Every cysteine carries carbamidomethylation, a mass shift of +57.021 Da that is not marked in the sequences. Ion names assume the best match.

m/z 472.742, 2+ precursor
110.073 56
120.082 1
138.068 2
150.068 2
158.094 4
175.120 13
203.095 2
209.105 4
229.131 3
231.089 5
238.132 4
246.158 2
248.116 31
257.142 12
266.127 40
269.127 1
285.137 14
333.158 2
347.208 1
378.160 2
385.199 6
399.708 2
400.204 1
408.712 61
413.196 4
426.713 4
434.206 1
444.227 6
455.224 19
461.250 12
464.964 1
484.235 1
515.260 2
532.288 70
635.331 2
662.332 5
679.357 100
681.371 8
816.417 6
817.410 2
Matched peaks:
- 175.12: y1+ +R
- 246.16: y2+ +A
- 347.21: y3+ +T
- 461.25: y4+ +N
- 532.29: y5+ +A
- 679.36: y6+ +F
- 816.42: y7+ +H
- 408.71: y7++
- 444.23: y8++ +A
- 266.13: b3+ +GAH
- 413.20: b4+ +F
- 484.24: b5+ +A
- 158.09: y1-NH3+
- 229.13: y2-NH3+
- 515.26: y5-NH3+
- 662.33: y6-NH3+
- 399.71: y7-H2O++
- 248.12: b3-H2O+
- 238.13: a3+
- 385.20: a4+
- 209.11: AH internal
- 257.14: HF-CO internal
- 285.14: HF internal
- 333.16: FAN internal
- 434.21: FANT internal
- 110.07: imm. H
- 120.08: imm. F
Peptide call: GAHFANTAR (prob. 99%)
PTMs: none | Calculated monoisotopic mass: 943.4624 Da | Bond coverage: 8 of 8 | Source protein: E3 ubiquitin-protein ligase rififylin (RFFL, Q8WZ73) | Protein's organism: Homo sapiens | Neutral mass: 943.469 Da

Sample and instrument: The sample was taken from Homo sapiens. Fragmented by HCD.